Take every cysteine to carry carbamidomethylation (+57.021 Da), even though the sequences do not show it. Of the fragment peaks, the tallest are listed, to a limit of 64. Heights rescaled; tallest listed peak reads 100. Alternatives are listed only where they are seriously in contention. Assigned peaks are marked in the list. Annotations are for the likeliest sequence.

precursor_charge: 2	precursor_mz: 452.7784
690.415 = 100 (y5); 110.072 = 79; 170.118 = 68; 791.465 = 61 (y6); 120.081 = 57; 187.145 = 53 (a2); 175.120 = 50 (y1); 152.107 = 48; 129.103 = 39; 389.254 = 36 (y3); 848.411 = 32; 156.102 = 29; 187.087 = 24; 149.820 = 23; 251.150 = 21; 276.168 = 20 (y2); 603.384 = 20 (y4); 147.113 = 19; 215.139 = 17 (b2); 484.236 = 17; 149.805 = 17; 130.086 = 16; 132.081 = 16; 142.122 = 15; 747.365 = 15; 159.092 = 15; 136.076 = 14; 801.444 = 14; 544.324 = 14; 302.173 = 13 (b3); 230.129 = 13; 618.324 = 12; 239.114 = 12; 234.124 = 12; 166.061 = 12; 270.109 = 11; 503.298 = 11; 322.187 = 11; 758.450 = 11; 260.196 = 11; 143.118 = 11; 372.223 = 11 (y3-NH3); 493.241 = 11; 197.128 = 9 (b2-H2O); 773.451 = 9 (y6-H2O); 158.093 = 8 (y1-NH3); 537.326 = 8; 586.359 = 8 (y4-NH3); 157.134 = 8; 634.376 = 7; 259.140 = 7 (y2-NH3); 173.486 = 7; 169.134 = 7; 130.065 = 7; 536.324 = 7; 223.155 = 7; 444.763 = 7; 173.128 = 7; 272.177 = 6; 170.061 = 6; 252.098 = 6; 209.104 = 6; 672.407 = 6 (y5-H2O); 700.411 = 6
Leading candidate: LTSK(hib)LTR
ID confidence: good
Competing matches: none close
Error: +3.7 ppm
Explained intensity: 34%
Bond coverage: 6 of 6
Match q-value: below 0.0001
Neutral mass: 903.542 Da

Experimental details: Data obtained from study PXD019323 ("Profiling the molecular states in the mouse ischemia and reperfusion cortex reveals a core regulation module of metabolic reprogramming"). Material from Mus musculus was analysed. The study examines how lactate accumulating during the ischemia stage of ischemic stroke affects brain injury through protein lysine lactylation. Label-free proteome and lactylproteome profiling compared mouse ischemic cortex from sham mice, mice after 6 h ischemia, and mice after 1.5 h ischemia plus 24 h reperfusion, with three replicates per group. enzyme=trypsin. Peptides were fragmented with HCD and the spectra were recorded on Q Exactive Plus.